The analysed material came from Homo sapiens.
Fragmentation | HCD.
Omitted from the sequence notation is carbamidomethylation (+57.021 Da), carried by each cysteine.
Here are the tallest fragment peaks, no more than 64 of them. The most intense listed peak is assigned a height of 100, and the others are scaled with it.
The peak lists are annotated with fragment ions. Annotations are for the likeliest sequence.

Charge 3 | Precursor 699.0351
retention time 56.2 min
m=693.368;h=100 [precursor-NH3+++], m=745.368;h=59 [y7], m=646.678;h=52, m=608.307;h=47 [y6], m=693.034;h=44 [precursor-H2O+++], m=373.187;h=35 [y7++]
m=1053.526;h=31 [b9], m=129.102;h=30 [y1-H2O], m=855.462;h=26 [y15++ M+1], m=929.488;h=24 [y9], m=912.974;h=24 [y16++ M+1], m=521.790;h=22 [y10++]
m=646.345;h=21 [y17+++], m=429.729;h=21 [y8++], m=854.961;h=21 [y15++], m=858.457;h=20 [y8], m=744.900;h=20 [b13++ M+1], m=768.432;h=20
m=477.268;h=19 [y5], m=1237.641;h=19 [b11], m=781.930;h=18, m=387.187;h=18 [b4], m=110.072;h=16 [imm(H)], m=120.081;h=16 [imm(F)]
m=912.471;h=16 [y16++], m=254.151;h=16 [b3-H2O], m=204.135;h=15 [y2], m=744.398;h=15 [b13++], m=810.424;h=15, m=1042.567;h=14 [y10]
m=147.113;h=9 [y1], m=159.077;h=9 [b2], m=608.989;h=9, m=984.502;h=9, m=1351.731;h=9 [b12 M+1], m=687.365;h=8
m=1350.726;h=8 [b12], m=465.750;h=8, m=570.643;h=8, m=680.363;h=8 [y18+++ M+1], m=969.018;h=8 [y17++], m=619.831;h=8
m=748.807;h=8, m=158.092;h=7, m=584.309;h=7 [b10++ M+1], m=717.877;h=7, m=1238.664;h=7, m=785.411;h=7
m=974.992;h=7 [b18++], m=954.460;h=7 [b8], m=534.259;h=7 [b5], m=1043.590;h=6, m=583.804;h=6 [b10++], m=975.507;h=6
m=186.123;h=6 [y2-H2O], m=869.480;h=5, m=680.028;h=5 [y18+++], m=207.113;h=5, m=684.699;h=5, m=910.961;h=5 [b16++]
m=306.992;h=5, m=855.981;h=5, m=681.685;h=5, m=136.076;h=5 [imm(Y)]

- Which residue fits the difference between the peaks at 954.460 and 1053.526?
  Observed 99.066, residue mass 99.068, matched to valine (V).

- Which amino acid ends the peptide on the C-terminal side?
  K (lysine).

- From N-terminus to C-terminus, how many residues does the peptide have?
  Number of residues: 19.

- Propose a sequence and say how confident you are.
  GTLDFKEYVIALHMTTAGK - near certain, 99%